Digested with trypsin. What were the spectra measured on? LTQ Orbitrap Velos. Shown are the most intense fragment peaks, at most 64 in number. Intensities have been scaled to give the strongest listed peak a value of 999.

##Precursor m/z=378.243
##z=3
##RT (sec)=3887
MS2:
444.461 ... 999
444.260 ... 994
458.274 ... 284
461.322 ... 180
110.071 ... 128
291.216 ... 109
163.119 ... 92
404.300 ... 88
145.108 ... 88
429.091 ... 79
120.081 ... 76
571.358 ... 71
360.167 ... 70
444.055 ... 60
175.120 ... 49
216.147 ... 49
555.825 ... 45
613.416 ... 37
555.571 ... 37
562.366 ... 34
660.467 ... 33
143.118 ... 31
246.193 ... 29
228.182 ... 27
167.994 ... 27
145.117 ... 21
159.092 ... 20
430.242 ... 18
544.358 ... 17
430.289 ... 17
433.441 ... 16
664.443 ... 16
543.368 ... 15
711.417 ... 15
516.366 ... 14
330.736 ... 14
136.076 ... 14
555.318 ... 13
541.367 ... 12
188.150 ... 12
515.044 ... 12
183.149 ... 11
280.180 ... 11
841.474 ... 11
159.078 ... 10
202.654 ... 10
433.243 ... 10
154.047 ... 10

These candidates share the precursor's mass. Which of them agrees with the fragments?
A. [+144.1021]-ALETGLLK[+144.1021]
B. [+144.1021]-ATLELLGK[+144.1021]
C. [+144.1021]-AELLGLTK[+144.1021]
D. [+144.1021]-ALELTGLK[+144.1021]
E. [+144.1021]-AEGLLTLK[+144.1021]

Candidate D, [+144.1021]-ALELTGLK[+144.1021]. b and y ions that find a matching peak: 5 for A, 3 for B, 5 for C, 8 for D and 4 for E.

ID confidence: secure
What each peak is:
  188.150 a1+
  202.654 y2++
  216.147 b1+
  291.216 y1+
  404.300 y2+
  458.274 b3+
  461.322 y3+
  543.368 a4+
  544.358 y4-H2O+
  562.366 y4+
  571.358 b4+
  711.417 b6-H2O+